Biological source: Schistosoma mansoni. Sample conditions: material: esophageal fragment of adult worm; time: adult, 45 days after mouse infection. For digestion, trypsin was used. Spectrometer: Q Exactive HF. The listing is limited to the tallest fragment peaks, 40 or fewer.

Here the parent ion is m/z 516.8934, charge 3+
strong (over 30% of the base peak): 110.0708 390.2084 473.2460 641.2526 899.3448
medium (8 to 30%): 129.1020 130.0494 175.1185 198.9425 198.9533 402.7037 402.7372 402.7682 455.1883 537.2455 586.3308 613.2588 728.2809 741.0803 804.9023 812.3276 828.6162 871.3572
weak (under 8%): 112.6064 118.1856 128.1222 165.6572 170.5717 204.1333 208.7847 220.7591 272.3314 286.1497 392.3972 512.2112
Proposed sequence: [Acetyl]-SSTHGESGNLM[Oxidation]SQR
Certainty: 0.99
Not ruled out: none close
Chemical formula: C59H97N21O26S
Error: -3.3 ppm
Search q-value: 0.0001
Protein's organism: Schistosoma mansoni
Precursor neutral mass: 1547.658 Da
Order taken from the database: S2-H4, G8-N9, S12-Q13
Explained peaks: y1 at 175.1185 | y3 at 390.2084 | y4 at 537.2455 | b1 at 130.0494 | b4 at 455.1883 | b5 at 512.2112 | b6 at 641.2526 | b7 at 728.2809 | b9 at 899.3448 | y2-NH3 at 286.1497 | y4-CH4SO at 473.2460 | y5-CH4SO at 586.3308 | a6 at 613.2588 | a9 at 871.3572 | imm. H at 110.0708